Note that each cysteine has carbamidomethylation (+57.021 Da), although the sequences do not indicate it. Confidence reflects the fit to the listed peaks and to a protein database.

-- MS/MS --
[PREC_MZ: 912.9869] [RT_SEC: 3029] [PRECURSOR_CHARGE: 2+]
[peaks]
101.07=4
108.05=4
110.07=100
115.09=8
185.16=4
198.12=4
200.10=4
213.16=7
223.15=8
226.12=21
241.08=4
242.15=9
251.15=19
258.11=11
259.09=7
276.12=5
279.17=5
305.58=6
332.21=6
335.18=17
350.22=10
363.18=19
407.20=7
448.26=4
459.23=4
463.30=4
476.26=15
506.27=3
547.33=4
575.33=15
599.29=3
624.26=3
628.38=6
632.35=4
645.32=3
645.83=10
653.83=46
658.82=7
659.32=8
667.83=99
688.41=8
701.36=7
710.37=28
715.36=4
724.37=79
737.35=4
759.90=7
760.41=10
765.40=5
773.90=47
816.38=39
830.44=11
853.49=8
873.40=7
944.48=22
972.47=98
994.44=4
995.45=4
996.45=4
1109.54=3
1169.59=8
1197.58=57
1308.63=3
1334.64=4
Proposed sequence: SAGSRIEDGVPQHLVLF
ID confidence: 99%
Modifications: none
Intensity explained: 76%
Backbone bonds with an ion: 10 of 16
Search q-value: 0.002
Protein match: Collagen alpha-3(VI) chain (Col6a3, E9PWQ3)
Position in protein: 1528-1544
Observed mass: 1823.959 Da
Matched peaks: 110.07: imm(H), 667.83: b13²⁺, 972.47: b10, 724.37: b14²⁺, 1197.58: b12, 773.90: b15²⁺, 816.38: b8, 944.48: a10, 226.12: int PQ, 363.18: int PQH, 251.15: int HL, 575.33: int PQHLV, 476.26: int PQHL, 830.44: b16²⁺, 350.22: int HLV, 1169.59: a12, 223.15: int HL-CO, 659.32: b13-NH3²⁺, 688.41: int PQHLVL, 853.49: y7, 701.36: b7, 873.40: b9, 213.16: int LV, 658.82: b13-H2O²⁺, 628.38: y5, 279.17: y2, 463.30: int HLVL, 459.23: b5, 715.36: b14-H2O²⁺, 101.07: imm(Q), 198.12: int PQ-CO, 1334.64: b13, 185.16: int LV-CO, 599.29: b12²⁺

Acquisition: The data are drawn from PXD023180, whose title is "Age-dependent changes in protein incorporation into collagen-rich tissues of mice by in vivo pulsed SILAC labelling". Sample source (organism): Mus musculus. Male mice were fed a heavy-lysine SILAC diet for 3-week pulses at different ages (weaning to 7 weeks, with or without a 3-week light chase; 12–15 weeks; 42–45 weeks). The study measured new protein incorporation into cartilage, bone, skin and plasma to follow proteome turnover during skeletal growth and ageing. Digestion: trypsin. Tandem mass spectra were obtained by HCD.